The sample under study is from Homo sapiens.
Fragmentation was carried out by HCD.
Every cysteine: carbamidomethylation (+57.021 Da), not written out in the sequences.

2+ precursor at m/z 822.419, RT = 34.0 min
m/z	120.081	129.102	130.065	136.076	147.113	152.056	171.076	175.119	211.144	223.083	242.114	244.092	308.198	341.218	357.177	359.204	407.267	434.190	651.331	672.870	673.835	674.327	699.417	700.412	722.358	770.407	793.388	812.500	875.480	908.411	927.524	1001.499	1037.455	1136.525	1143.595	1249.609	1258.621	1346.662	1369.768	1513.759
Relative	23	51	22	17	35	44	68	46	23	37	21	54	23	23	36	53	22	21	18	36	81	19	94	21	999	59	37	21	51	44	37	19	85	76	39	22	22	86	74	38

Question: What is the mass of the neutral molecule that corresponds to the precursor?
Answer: 1642.823 Da, which is the difference m/z − 1.00728 multiplied by 2.

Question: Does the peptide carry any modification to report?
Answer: None to report.

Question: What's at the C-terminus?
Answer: R, arginine.

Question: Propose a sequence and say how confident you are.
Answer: LSPPLVEDSAFEPSR 99%

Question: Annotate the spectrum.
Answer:
120.081: imm(F)
175.119: y1
211.144: int PL
308.198: int PPL
359.204: y3
407.267: int PPLV
673.835: y12 2+
722.358: y13 2+
793.388: y7
908.411: y8
1037.455: y9
1136.525: y10
1249.609: y11
1346.662: y12

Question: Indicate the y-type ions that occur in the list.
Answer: y1, y3, y7, y8, y9, y10, y11, y12 and y13.